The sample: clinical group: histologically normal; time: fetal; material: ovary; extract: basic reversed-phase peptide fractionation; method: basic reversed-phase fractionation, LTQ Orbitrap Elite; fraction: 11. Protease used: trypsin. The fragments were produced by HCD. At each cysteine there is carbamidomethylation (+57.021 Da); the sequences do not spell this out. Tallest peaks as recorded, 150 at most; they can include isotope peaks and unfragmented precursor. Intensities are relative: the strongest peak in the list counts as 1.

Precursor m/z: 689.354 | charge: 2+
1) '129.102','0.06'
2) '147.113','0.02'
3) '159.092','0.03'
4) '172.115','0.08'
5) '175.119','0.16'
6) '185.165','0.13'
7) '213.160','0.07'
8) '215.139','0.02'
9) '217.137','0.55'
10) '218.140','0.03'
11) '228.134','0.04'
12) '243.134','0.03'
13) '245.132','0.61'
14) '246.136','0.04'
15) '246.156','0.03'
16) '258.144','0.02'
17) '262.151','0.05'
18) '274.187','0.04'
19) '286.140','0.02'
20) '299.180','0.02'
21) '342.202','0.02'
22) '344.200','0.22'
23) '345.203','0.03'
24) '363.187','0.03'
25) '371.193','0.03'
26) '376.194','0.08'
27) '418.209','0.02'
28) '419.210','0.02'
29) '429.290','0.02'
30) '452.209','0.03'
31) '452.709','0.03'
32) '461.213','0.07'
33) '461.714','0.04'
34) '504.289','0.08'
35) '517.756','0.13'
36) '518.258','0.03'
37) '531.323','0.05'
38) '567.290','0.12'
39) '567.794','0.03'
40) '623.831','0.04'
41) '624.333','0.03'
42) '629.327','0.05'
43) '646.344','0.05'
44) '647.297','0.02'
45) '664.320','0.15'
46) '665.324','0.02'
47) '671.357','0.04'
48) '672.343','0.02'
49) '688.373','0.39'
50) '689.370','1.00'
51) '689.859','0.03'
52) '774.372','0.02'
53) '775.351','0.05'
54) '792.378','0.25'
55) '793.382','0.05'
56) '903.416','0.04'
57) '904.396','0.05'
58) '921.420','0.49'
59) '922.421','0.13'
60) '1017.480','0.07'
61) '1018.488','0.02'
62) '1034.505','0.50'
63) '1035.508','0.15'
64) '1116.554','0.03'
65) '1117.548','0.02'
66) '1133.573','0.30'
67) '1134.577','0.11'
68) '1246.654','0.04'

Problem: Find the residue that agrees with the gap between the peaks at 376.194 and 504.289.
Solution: The gap equals 128.095 and corresponds to lysine (K), which has a residue mass of 128.095.

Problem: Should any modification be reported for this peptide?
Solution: None to report.

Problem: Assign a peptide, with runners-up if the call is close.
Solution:
* MLVIEQCKNSR	0.99

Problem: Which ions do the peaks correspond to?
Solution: [(175.119, "y1"), (185.165, "internal LV-CO"), (213.160, "internal LV"), (215.139, "internal IE-CO"), (217.137, "a2"), (218.140, "a2 iso1"), (243.134, "internal IE"), (245.132, "b2"), (246.136, "b2 iso1"), (262.151, "y2"), (342.202, "internal VIE"), (344.200, "b3"), (345.203, "b3 iso1"), (371.193, "internal IEQ"), (376.194, "y3"), (452.209, "y7-H2O++"), (452.709, "y7-H2O++ iso1"), (461.213, "y7++"), (461.714, "y7++ iso1"), (504.289, "y4"), (517.756, "y8++"), (518.258, "y8++ iso1"), (567.290, "y9++"), (567.794, "y9++ iso1"), (623.831, "y10++"), (624.333, "y10++ iso1"), (647.297, "y5-NH3"), (664.320, "y5"), (665.324, "y5 iso1"), (774.372, "y6-H2O"), (775.351, "y6-NH3"), (792.378, "y6"), (793.382, "y6 iso1"), (903.416, "y7-H2O"), (904.396, "y7-NH3"), (921.420, "y7"), (922.421, "y7 iso1"), (1017.480, "y8-NH3"), (1018.488, "y8-NH3 iso1"), (1034.505, "y8"), (1035.508, "y8 iso1"), (1116.554, "b9"), (1117.548, "b9 iso1"), (1133.573, "y9"), (1134.577, "y9 iso1"), (1246.654, "y10")]

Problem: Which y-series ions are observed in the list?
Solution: y1, y2, y3, y4, y5, y6, y7, y8, y9 and y10.